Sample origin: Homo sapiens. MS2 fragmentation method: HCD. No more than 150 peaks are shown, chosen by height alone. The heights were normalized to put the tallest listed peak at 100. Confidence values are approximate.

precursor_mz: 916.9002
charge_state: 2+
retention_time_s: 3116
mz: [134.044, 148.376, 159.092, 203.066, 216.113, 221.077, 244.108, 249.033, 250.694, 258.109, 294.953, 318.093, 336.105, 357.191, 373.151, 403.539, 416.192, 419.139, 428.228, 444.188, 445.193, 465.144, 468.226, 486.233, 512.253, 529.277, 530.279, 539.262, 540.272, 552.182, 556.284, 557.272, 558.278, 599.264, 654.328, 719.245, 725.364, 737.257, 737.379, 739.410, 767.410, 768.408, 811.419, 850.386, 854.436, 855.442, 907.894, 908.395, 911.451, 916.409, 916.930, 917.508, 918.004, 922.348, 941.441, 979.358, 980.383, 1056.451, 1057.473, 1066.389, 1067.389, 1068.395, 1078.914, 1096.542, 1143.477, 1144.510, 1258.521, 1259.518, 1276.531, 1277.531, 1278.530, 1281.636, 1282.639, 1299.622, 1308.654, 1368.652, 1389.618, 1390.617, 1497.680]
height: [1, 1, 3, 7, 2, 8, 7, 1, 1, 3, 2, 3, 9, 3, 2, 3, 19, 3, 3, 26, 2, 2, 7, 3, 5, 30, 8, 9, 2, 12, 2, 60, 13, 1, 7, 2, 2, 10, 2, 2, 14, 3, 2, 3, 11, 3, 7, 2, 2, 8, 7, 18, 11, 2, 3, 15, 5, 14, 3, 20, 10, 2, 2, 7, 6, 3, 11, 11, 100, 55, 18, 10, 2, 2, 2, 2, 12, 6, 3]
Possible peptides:
1. AEGWLPLSGGQGQSEDSD (99%)
Chemical formula: C76H113N21O32
Protein: Rabenosyn-5 (RBSN, Q9H1K0)
Taxon: Homo sapiens
Measured neutral mass: 1831.786 Da
Order taken from the database: A1-G3, G10-Q11, G12-Q13
Peak identities: 1276.531 y13, 557.272 b5, 1277.531 y13 iso1, 529.277 a5, 444.188 b4, 1066.389 y11, 416.192 a4, 1278.530 y13 iso2, 979.358 y10, 767.410 b7, 558.278 b5 iso1, 552.182 y5, 1389.618 y14, 1258.521 y13-H2O, 1259.518 y13-H2O iso1, 854.436 b8, 1281.636 b13, 1067.389 y11 iso1, 737.257 y7, 336.105 y3, 539.262 b5-H2O, 221.077 y2, 530.279 a5 iso1, 203.066 y2-H2O, 1096.542 b11, 244.108 int(GW), 654.328 b6, 907.894 precursor-H2O²⁺, 1390.617 y14 iso1, 159.092 imm. W, 768.408 b7 iso1, 1497.680 b15, 486.233 int(EGWL), 318.093 y3-H2O, 357.191 int(GWL), 258.109 b3, 855.442 b8 iso1, 419.139 int(SEDS), 216.113 int(GW-CO), 908.395 precursor-H2O²⁺ iso1, 911.451 b9, 373.151 int(EGW), 922.348 y9, 739.410 a7, 1282.639 b13 iso1, 1368.652 b14, 1068.395 y11 iso2, 445.193 b4 iso1, 465.144 y4, 719.245 y7-H2O, 134.044 y1